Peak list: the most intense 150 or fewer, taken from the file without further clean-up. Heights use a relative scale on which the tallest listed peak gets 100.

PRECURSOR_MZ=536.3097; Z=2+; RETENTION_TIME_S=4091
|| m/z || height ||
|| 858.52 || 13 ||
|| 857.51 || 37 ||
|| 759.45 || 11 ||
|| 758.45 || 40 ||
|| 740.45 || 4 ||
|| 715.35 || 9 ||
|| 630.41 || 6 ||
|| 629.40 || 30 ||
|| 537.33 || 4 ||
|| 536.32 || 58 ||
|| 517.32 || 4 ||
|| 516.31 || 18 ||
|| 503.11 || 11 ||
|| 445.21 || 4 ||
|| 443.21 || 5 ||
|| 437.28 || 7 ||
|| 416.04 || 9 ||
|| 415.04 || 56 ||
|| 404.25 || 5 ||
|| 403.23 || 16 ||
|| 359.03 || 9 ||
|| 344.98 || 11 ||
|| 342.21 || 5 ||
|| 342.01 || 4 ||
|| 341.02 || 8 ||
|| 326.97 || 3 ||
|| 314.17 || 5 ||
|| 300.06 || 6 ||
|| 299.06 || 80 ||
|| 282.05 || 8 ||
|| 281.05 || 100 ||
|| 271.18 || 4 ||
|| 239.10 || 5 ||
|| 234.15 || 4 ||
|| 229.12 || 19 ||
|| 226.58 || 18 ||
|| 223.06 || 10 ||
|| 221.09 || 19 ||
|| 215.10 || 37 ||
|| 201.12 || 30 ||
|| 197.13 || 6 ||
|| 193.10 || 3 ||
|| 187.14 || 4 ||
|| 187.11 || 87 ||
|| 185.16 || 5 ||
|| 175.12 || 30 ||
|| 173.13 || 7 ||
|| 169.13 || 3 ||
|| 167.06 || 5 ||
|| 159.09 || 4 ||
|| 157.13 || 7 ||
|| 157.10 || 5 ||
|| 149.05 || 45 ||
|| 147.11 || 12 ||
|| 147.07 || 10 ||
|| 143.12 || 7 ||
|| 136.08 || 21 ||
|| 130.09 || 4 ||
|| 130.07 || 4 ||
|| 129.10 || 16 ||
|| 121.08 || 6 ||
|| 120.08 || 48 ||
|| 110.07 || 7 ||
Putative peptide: DVVELLLDR 99%
PTMs: none; Monoisotopic mass: 1070.5972 Da; Explained intensity: 32%; Precursor neutral mass: 1070.605 Da; Order not shown by the fragments: D1-V2, L7-D8
Ions assigned: y1 (175.12), a2 (187.11), b2 (215.10), b3 (314.17), int VEL (342.21), y3 (403.23), b4 (443.21), y4 (516.31), y4 13C (517.32), y5 (629.40), y5 13C (630.41), y6 (758.45), y6 13C (759.45), y7 (857.51), y7 13C (858.52)

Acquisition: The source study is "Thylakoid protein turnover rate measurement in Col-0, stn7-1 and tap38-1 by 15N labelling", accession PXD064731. Material from Arabidopsis thaliana was analysed. Sample conditions: strain: Col-0; genotype: wild type; treatment: 15N metabolic labelling. Proteins were subjected to digestion with trypsin. Fragmentation: HCD; instrument: Orbitrap Exploris 240.